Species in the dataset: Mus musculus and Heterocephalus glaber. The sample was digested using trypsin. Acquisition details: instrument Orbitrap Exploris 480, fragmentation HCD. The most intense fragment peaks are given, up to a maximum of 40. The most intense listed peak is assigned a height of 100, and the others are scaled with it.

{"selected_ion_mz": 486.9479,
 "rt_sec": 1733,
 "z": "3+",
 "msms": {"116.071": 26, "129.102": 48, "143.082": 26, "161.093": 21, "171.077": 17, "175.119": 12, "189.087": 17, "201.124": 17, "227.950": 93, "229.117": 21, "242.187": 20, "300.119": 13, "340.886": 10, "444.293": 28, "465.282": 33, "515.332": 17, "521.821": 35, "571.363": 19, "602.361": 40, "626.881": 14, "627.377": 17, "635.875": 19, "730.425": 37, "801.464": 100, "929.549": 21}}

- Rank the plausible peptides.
  STEVLKAQSAGVIR (prob. 99%)

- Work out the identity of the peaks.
    175.119 y1
  444.293 y4
  515.332 y5
  602.361 y6
  730.425 y7
  801.464 y8
  929.549 y9
  465.282 y9^2+
  521.821 y10^2+
  571.363 y11^2+
  635.875 y12^2+
  189.087 b2
  626.881 y12-18^2+
  171.077 b2-18
  300.119 b3-18
  161.093 a2
  201.124 internal-EV-28
  229.117 internal-EV
  242.187 internal-LK
  627.377 y12-18^2+ 13C

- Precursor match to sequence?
  m/z calculated: 486.9473. Resulting error: +1.1 ppm.